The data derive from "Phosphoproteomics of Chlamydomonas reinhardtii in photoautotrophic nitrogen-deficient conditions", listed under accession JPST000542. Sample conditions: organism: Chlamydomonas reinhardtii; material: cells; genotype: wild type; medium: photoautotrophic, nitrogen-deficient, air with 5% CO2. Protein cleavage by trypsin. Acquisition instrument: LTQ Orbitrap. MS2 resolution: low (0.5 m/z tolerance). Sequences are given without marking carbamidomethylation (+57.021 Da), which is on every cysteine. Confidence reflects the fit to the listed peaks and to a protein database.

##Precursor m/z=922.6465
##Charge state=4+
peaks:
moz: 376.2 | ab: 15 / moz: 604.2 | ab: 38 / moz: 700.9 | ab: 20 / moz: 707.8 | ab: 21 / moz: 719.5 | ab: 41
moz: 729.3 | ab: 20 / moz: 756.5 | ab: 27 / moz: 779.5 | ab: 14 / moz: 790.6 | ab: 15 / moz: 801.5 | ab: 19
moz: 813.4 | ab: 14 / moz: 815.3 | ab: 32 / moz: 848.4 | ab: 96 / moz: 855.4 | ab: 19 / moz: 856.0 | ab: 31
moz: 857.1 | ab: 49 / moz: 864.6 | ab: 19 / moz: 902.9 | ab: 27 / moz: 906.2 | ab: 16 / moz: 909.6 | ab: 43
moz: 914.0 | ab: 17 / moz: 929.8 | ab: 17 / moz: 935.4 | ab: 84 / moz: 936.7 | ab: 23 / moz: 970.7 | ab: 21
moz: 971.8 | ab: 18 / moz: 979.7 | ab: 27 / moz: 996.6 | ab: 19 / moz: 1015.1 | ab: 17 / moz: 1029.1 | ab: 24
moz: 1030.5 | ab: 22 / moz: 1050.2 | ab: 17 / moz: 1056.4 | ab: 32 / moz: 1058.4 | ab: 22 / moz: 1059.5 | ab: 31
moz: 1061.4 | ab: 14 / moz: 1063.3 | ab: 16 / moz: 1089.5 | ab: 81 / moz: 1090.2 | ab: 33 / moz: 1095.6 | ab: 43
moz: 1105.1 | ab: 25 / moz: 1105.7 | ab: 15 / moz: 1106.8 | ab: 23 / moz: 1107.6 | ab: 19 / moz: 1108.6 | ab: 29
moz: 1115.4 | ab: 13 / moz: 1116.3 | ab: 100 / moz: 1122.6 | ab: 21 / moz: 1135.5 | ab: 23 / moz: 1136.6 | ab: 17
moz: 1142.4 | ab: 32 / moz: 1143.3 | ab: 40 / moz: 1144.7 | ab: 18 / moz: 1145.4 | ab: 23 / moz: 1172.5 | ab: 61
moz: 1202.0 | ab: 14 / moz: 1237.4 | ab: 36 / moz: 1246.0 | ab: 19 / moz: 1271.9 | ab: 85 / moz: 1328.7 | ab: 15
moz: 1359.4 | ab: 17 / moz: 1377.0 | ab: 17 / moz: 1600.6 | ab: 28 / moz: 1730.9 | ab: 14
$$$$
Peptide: M[+15.9949]GTVPGGVHLEM[+15.9949]TGDNVTECIGGGAS[+79.9663]ISEDDLNSR
Certainty: 55%
Lower-ranked matches: M[+15.9949]GT[+79.9663]VPGGVHLEM[+15.9949]TGDNVTECIGGGASISEDDLNSR - 20%; M[+15.9949]GTVPGGVHLEM[+15.9949]T[+79.9663]GDNVTECIGGGASISEDDLNSR - 10%; M[+15.9949]GTVPGGVHLEM[+15.9949]TGDNVT[+79.9663]ECIGGGASISEDDLNSR - 5%
The site of the modification is ambiguous.
Peak labels for the leading candidate: y3 376.2, y5 604.2, y6 719.5, y14²⁺ 729.3, b16²⁺ 815.3, y7 848.4, b17-H2O²⁺ 855.4, b17²⁺ 864.6, y8 935.4, b19-H2O²⁺ 970.7, b19²⁺ 979.7, y19²⁺ or y9-H2O 1030.5, b20²⁺ 1059.5, y31³⁺ or y32-H3PO4³⁺ 1095.6, b21²⁺ 1116.3, b22-H2O²⁺ 1135.5, b22²⁺ 1144.7, y21²⁺ 1145.4, b24²⁺ 1202.0, b25²⁺ 1237.4, b26-H3PO4²⁺ 1271.9, b27²⁺ 1377.0, b31²⁺ or a16 1600.6, y16 1730.9